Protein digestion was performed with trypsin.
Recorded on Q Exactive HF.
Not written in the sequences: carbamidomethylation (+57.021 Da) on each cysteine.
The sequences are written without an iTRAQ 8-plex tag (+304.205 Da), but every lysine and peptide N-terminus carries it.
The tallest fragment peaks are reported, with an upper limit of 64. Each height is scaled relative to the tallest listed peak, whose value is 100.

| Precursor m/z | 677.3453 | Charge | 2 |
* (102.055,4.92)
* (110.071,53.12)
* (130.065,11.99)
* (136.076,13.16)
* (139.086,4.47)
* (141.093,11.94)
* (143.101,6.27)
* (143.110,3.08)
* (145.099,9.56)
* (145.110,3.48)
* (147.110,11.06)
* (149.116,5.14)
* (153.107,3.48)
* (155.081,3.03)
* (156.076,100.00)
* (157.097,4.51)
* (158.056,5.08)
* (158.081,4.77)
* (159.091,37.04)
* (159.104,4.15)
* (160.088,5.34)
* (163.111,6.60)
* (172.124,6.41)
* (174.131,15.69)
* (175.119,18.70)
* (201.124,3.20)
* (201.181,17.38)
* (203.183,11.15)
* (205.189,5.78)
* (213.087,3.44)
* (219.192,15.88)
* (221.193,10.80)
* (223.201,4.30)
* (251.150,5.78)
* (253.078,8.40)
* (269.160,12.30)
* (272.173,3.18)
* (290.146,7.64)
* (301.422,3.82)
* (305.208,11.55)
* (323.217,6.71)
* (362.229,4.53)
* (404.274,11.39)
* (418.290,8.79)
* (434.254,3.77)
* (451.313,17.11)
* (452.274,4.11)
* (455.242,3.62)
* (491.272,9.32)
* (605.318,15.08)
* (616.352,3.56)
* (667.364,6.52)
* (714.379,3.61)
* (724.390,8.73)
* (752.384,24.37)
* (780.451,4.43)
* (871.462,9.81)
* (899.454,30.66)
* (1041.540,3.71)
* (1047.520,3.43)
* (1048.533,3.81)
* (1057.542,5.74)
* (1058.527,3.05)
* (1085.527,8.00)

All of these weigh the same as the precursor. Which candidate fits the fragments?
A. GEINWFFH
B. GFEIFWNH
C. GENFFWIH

Option C. Matching b and y ions: 3 for A, 2 for B and 9 for C.

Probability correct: 99%
Assignments: 102.06 [immonium E], 110.07 [immonium H], 156.08 [y1], 159.09 [immonium W], 251.15 [y2-18], 269.16 [y2], 362.23 [b1], 455.24 [y3], 491.27 [b2], 605.32 [b3], 724.39 [a4], 752.38 [b4], 871.46 [a5], 899.45 [b5], 1057.54 [a6], 1085.53 [b6]